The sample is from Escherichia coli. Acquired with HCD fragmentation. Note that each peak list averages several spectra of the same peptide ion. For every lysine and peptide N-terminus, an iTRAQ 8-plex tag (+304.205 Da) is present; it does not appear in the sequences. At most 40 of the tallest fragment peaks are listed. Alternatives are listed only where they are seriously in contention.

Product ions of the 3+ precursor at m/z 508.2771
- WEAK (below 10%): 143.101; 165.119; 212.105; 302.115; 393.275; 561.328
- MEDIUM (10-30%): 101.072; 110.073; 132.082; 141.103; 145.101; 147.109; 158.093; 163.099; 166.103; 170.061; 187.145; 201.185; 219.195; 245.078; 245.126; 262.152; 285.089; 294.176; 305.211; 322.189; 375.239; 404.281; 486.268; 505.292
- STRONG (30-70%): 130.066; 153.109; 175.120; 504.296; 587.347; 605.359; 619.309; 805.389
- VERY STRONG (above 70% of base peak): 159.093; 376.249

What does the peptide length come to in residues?
The peptide has 10 residues.

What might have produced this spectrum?
  AQTLWDELSR (confidence 99%)

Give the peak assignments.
[(159.093, "immonium W"), (376.249, "b1"), (805.389, "y6"), (619.309, "y5"), (175.120, "y1"), (587.347, "b3-H2O"), (605.359, "b3"), (101.072, "immonium Q"), (375.239, "y3"), (305.211, "intact tag"), (158.093, "y1-NH3"), (245.126, "y2-NH3"), (486.268, "y4-H2O"), (245.078, "DE internal"), (262.152, "y2"), (302.115, "WD internal")]

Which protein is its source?
N-methyl-L-tryptophan oxidase (solA, P40874), residues 67 to 76.